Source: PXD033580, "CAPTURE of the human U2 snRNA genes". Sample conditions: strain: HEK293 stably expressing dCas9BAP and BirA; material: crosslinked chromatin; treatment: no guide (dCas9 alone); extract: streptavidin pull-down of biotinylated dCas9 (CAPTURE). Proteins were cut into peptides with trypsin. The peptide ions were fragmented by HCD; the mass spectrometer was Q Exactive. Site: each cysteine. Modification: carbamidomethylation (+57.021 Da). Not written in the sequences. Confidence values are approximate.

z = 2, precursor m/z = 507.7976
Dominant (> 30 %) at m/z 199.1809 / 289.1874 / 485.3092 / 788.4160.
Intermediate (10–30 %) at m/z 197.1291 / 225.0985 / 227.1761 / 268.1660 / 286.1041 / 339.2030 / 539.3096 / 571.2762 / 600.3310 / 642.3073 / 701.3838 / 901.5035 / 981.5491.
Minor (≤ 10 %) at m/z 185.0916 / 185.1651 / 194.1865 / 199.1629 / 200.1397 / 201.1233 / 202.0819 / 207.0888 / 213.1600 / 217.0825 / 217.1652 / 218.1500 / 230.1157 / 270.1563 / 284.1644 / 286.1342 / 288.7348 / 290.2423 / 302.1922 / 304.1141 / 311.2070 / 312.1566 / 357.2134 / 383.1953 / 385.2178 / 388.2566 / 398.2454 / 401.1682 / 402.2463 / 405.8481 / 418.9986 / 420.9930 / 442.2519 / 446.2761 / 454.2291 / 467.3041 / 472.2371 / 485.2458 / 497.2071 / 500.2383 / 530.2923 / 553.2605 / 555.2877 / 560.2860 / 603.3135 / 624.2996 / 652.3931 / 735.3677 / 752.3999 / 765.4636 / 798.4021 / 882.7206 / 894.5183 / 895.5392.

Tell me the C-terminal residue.
Lysine, written K.

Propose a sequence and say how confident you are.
{"LLSTDPVAAK": "99%"}

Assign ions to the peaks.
[(197.1291, "internal PV"), (199.1809, "a2"), (200.1397, "y2-H2O"), (201.1233, "y2-NH3"), (217.0825, "internal TD"), (218.1500, "y2"), (227.1761, "b2"), (268.1660, "internal PVA"), (286.1041, "internal STD-H2O"), (289.1874, "y3"), (304.1141, "internal STD"), (312.1566, "internal DPV"), (339.2030, "internal PVAA"), (383.1953, "internal DPVA"), (388.2566, "y4"), (401.1682, "internal STDP"), (442.2519, "y9-H2O 2+"), (485.3092, "y5"), (600.3310, "y6"), (701.3838, "y7"), (788.4160, "y8"), (901.5035, "y9")]

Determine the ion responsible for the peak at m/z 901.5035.
Peak at m/z 901.5035, assigned y9: the last 9 residues (LSTDPVAAK), charge 1+.

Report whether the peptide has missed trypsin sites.
No missed cleavages.